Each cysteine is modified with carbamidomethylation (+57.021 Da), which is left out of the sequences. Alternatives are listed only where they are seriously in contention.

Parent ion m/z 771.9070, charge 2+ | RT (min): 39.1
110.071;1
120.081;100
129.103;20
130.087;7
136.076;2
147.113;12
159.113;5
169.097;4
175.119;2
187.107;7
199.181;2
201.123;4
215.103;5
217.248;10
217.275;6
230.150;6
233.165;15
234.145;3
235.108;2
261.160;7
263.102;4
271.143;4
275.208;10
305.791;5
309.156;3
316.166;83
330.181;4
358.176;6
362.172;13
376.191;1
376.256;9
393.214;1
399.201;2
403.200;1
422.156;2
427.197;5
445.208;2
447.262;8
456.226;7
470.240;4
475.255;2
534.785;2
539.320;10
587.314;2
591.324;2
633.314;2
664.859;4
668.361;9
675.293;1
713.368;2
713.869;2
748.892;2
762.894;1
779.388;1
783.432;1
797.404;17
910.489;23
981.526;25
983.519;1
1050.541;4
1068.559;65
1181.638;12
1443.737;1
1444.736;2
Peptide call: VS(fo)FLSALEEYTKK 70% or (fo)-VSFLSALEEYTKK 20%
Organism: Homo sapiens
Neutral mass: 1541.799 Da
Ions assigned for the first candidate: 147.11 y1 | 275.21 y2 | 376.26 y3 | 539.32 y4 | 668.36 y5 | 797.40 y6 | 399.20 y6++ | 910.49 y7 | 981.53 y8 | 1068.56 y9 | 534.79 y9++ | 1181.64 y10 | 591.32 y10++ | 664.86 y11++ | 1443.74 y12 | 215.10 b2 | 362.17 b3 | 475.26 b4 | 129.10 y1-H2O | 130.09 y1-NH3 | 779.39 y6-H2O | 1050.54 y9-H2O | 713.37 y12-H2O++ | 187.11 a2 | 447.26 a4 | 201.12 int LS | 230.15 int TK | 233.17 int FL-CO | 235.11 int S(fo)F-CO | 261.16 int FL | 263.10 int S(fo)F | 393.21 int YTK | 422.16 int EEY | 120.08 immonium F | 136.08 immonium Y | 713.87 y12-H2O++ isotope | 1444.74 y12 isotope

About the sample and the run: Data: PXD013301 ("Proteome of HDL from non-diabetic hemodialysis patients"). Taxonomy: Homo sapiens. Sample details: material: HDL from plasma; clinical group: hemodialysis, non-diabetic. Protease used: trypsin. The instrument was Q Exactive.